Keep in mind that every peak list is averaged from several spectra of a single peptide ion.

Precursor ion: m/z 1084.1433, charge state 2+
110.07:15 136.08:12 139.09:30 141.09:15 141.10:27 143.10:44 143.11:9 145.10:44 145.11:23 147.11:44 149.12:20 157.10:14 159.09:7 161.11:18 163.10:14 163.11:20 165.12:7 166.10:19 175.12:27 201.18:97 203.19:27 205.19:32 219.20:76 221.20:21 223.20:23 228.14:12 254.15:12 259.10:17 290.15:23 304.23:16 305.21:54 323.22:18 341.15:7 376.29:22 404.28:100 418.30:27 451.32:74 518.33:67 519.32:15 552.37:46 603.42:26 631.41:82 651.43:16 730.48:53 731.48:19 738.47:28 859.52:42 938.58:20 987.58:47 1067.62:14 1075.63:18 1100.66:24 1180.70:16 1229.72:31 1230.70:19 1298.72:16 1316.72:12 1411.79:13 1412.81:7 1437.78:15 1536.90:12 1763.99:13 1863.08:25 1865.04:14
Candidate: (+304.21)-VNLVEQLESLSVTK(+304.21)
Estimated probability: 99%
Chemical formula: C82[13C]14H167N23[15N]2O30 | Intensity explained: 51% | Protein's organism: Escherichia coli
Fragment ions: NL internal (228.14) | intact tag (305.21) | a1 (376.29) | b1 (404.28) | y1 (451.32) | b2 (518.33) | b2 iso1 (519.32) | y2 (552.37) | a3 (603.42) | b3 (631.41) | y3 (651.43) | b4 (730.48) | b4 iso1 (731.48) | y4 (738.47) | b5 (859.52) | y6 (938.58) | b6 (987.58) | y7 (1067.62) | precursor-NH3++ (1075.63) | b7 (1100.66) | y8 (1180.70) | b8 (1229.72) | b9-H2O (1298.72) | b9 (1316.72) | b10-H2O (1411.79) | b10-NH3 (1412.81) | y11 (1536.90) | y13 (1763.99)

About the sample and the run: Species sampled: Escherichia coli. Fragmentation = HCD.